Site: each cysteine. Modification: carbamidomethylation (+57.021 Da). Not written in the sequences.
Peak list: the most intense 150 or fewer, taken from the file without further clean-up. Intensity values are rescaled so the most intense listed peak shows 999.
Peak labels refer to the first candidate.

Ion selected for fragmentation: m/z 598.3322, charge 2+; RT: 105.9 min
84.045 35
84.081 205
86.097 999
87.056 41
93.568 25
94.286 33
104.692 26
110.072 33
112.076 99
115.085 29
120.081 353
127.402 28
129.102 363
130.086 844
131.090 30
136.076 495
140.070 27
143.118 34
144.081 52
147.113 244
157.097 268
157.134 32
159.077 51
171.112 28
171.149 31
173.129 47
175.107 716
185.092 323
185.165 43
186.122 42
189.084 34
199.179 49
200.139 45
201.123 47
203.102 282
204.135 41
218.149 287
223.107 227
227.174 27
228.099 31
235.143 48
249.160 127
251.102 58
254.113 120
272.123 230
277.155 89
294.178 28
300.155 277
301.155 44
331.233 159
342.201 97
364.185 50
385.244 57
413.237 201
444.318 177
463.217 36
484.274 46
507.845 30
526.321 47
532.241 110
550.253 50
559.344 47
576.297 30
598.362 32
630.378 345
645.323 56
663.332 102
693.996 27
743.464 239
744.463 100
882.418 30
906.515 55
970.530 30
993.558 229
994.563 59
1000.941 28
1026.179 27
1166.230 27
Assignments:
147.11 → y1
218.15 → y2
331.23 → y3
444.32 → y4
559.34 → y5
630.38 → y6
743.46 → y7
993.56 → y9
203.10 → b2
129.10 → y1-H2O
130.09 → y1-NH3
200.14 → y2-H2O
201.12 → y2-NH3
185.09 → b2-H2O
272.12 → b3-H2O
175.11 → a2
199.18 → int LI-CO
223.11 → int SY-CO
227.17 → int LI
249.16 → int YL-CO
251.10 → int SY
277.16 → int YL
300.16 → int LAD
342.20 → int DLI
364.19 → int SYL
413.24 → int LADL
463.22 → int YLAD
84.08 → Imm-K-NH3
86.10 → Imm-L/I
136.08 → Imm-Y
131.09 → y1-NH3 13C
301.16 → int LAD 13C
744.46 → y7 13C
994.56 → y9 13C
Candidates, best first:
1. TTSYLADLIAK [very strong, 99%]
Calculated monoisotopic mass: 1194.6496 Da
Backbone bonds with an ion: 8 of 10
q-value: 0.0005
Observed mass: 1194.650 Da

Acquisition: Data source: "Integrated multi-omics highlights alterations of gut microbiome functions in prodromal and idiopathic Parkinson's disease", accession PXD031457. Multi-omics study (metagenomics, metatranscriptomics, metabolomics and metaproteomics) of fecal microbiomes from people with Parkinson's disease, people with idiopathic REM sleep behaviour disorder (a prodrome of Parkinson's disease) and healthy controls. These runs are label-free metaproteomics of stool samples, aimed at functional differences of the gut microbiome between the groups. Sample conditions: organism: human gut metagenome; material: feces; clinical group: idiopathic REM sleep behaviour disorder. Digestion protease: trypsin. Instrument | Q Exactive HF.